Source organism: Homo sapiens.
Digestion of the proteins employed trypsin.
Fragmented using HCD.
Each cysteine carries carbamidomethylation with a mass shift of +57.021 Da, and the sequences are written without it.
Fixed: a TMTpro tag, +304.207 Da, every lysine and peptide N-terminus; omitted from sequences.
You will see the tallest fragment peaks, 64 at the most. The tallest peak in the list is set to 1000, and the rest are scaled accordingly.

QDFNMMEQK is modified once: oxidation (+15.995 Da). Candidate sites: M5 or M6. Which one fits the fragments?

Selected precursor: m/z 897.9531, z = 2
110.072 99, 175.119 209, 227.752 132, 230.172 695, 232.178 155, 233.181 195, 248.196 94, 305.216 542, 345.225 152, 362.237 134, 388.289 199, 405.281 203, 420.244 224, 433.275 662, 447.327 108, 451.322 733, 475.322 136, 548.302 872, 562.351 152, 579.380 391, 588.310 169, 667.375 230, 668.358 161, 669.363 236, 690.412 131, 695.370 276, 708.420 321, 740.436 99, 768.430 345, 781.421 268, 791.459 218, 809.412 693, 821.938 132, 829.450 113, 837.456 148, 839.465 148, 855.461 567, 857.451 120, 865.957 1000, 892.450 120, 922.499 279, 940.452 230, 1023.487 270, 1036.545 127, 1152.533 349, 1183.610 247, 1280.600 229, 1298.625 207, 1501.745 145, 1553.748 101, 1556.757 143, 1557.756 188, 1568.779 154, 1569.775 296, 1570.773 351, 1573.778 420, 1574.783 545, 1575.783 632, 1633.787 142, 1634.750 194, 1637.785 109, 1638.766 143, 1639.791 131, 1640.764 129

It is M6, and not M5, that fits y_4 at 855.461 and b_5 at 940.452. The site turns out to be M6: QDFNMM(ox)EQK.

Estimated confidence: 95%
Peak assignments: tag ion = 305.216, a_1 = 405.281, b_1 = 433.275, y_1 = 451.322, b_2 = 548.302, y_2-NH3 = 562.351, y_2 = 579.380, a_3 = 667.375, y_3-H2O = 690.412, b_3 = 695.370, y_3 = 708.420, a_4 = 781.421, y_4-CH4SO = 791.459, b_4 = 809.412, y_4-H2O = 837.456, y_4 = 855.461, precursor-CH4SO(2+) = 865.957, y_5-CH4SO = 922.499, b_5 = 940.452, b_6-CH4SO = 1023.487, y_6-CH4SO = 1036.545, b_7-CH4SO = 1152.533, y_7-CH4SO = 1183.610, b_8-CH4SO = 1280.600